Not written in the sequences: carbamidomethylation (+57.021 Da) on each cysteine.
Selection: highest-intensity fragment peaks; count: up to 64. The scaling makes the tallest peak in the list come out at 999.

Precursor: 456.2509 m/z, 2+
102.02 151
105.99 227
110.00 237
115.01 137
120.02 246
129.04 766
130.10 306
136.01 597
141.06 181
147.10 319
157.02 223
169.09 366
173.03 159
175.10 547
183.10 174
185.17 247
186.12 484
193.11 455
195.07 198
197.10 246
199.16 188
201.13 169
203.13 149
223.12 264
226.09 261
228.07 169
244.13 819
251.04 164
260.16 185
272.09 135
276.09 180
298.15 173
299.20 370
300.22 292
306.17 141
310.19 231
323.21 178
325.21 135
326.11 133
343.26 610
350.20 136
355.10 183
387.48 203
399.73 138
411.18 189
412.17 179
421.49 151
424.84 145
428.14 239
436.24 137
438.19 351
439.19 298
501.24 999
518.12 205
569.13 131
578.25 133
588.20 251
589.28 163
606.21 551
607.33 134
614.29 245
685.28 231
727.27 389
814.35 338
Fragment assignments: y_1+ at 105.99, immonium H at 110.00, b_2-NH3+ at 169.09, b_2+ at 186.12, y_2+ at 193.11, y_3+ or b_3-NH3+ at 306.17, b_3+ at 323.21, b_4+ at 436.24, b_6+ at 606.21, b_6+ isotope at 607.33
Call: QGHIVAISS, very high
Matched intensity: 17%
Bonds covered: 6 of 8
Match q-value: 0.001
From protein: Dehydrogenase/reductase SDR family member 7B (DHRS7B, Q6IAN0)
Protein positions: 186-194

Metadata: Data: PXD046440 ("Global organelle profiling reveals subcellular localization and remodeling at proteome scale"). Species listed for the study: Homo sapiens and Human coronavirus OC43. Experimental condition: strain: HEK293; material: cells. Enzyme: trypsin. The spectra come from Orbitrap Fusion Lumos, and fragmentation was by HCD. Fragment tolerance: 0.5 m/z.